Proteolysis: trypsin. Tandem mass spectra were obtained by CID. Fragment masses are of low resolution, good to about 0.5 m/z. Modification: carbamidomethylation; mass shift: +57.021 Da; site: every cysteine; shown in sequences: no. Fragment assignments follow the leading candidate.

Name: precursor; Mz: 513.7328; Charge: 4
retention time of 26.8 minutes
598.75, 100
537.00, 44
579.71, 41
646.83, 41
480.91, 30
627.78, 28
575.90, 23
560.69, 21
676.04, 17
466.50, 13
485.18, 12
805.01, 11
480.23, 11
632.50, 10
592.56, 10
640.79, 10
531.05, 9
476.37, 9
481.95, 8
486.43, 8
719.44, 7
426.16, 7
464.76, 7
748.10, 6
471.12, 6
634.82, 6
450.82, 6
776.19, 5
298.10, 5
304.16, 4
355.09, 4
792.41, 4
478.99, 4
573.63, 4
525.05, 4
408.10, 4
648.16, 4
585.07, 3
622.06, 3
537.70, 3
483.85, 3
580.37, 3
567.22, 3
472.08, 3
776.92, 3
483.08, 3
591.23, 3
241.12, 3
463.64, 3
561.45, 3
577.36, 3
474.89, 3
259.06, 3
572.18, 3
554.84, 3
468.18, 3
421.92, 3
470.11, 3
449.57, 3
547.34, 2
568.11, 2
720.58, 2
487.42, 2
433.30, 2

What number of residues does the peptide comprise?
The peptide has 23 residues.

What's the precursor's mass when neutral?
Computed: 2050.902 Da. Method: (m/z − 1.00728) × 4.

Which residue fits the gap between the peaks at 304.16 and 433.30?
Gap: 129.14 | Match: glutamate (E) | Residue mass: 129.04

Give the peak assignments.
- y2, 304.16
- y3, 433.30
- y5, 591.23
- y10++, 575.90
- y11++, 632.50
- y12++, 676.04
- y16++, 805.01
- y16+++, 537.00
- y17+++, 560.69
- y18+++, 579.71
- y19+++, 598.75
- y20+++, 627.78
- y21+++, 646.83
- b4, 259.06
- b14++ or y13+++, 480.23

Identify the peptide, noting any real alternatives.
GGGSGGAGGGSSLGHLHDSAEER
Probability: 99%

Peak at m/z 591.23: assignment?
m/z 591.23 = y5; the last 5 residues (SAEER), charge 1+.

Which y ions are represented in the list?
y2, y3, y5, y10, y11, y12, y16, y17, y18, y19, y20 and y21.